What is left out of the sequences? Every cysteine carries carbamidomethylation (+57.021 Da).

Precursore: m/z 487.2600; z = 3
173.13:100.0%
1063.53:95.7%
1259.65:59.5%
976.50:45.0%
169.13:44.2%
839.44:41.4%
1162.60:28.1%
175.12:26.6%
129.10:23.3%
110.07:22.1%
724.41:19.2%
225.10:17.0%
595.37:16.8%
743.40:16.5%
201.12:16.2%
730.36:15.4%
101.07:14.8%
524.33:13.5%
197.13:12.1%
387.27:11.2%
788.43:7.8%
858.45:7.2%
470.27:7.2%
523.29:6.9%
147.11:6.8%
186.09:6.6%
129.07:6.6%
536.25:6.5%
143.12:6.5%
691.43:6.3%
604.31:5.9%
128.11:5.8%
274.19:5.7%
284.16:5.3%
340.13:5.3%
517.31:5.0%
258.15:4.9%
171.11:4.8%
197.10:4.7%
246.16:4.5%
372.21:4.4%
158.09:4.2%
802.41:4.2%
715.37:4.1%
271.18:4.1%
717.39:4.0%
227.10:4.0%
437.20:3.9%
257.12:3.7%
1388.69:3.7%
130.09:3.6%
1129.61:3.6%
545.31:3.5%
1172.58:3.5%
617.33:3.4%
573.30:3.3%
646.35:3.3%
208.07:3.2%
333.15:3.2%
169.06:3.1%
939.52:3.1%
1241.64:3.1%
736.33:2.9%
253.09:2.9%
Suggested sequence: TVPVSHDEAHLVR
How sure: confident, 99%
Modified residues: none | Formula: C63H102N20O20 | Monoisotopic mass: 1458.7579 Da | Error: +0.2 ppm | Cleavages seen: 11 of 12 | Source protein: PRC-barrel domain protein (SRIMR7_11620, A0ABY3YY85) | Stretches of unproven order: T1-V2
Peak identities:
173.13:100.0% [a2]
1063.53:95.7% [y9]
1259.65:59.5% [y11]
976.50:45.0% [y8]
169.13:44.2% [internal VP-CO]
839.44:41.4% [y7]
1162.60:28.1% [y10]
175.12:26.6% [y1]
129.10:23.3% [n/a]
110.07:22.1% [immonium H]
724.41:19.2% [y6]
225.10:17.0% [internal SH]
595.37:16.8% [y5]
743.40:16.5% [n/a]
201.12:16.2% [b2]
730.36:15.4% [n/a]
101.07:14.8% [n/a]
524.33:13.5% [y4]
197.13:12.1% [internal VP]
387.27:11.2% [y3]
788.43:7.8% [n/a]
858.45:7.2% [n/a]
470.27:7.2% [n/a]
523.29:6.9% [n/a]
147.11:6.8% [n/a]
186.09:6.6% [n/a]
129.07:6.6% [n/a]
536.25:6.5% [internal PVSHD]
143.12:6.5% [n/a]
691.43:6.3% [n/a]
604.31:5.9% [n/a]
128.11:5.8% [n/a]
274.19:5.7% [y2]
284.16:5.3% [internal PVS]
340.13:5.3% [internal SHD]
517.31:5.0% [n/a]
258.15:4.9% [n/a]
171.11:4.8% [n/a]
197.10:4.7% [internal SH-CO]
246.16:4.5% [n/a]
372.21:4.4% [n/a]
158.09:4.2% [y1-NH3]
802.41:4.2% [n/a]
715.37:4.1% [n/a]
271.18:4.1% [n/a]
717.39:4.0% [n/a]
227.10:4.0% [n/a]
437.20:3.9% [n/a]
257.12:3.7% [n/a]
1388.69:3.7% [n/a]
130.09:3.6% [n/a]
1129.61:3.6% [n/a]
545.31:3.5% [n/a]
1172.58:3.5% [n/a]
617.33:3.4% [n/a]
573.30:3.3% [n/a]
646.35:3.3% [n/a]
208.07:3.2% [n/a]
333.15:3.2% [n/a]
169.06:3.1% [n/a]
939.52:3.1% [n/a]
1241.64:3.1% [y11-H2O]
736.33:2.9% [n/a]
253.09:2.9% [internal HD]

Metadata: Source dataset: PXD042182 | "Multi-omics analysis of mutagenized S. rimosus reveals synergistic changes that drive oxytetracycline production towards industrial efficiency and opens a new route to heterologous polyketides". Sample source (organism): Streptomyces rimosus subsp. rimosus. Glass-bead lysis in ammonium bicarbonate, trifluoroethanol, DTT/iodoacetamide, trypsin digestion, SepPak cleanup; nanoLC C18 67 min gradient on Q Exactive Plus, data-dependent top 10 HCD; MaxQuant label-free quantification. Sample details: material: cells. Enzyme used for proteolysis: trypsin. The peak lists were processed by MaxQuant, which moves fragments of known charge to their 1+ m/z.